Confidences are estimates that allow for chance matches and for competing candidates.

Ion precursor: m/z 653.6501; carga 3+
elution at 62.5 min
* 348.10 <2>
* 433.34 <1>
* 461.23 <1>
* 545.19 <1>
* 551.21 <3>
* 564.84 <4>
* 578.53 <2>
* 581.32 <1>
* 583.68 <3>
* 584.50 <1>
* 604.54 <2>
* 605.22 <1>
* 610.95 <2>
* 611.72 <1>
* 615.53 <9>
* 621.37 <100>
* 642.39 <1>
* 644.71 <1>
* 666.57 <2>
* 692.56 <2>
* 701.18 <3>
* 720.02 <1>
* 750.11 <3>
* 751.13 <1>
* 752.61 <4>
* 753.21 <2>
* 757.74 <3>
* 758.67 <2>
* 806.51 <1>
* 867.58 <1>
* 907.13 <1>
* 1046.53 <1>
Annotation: y11^2 = 666.57, y12^2 +S(+79.97) = 750.11, y14^3 +HI = 583.68, b3 +(-17.03)-QVH = 348.10, y12-98^2 = 701.18, y13-98^2 = 757.74, y14-98^3 = 551.21, parent-98^3 = 621.37
Potential peptides:
1. (-17.03)-QVHIS(+79.97)GIRDSEEERIK: 0.80
2. (-17.03)-QVHISGIRDS(+79.97)EEERIK: 0.05
These differ only in where the modification sits.
Protein match: Myomesin-1 (Myom1, Q62234) | Location: 156-171 | Precursor neutral mass: 1957.928 Da

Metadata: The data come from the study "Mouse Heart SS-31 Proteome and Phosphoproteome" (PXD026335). The sample comes from Mus musculus. Sample details: material: heart; extract: phosphopeptide enrichment (Fe-IMAC); method: LTQ Orbitrap Velos, CID ion trap MS/MS. For digestion, trypsin was used. Peptide fragmentation: CID. Fragment tolerance: 0.5 m/z.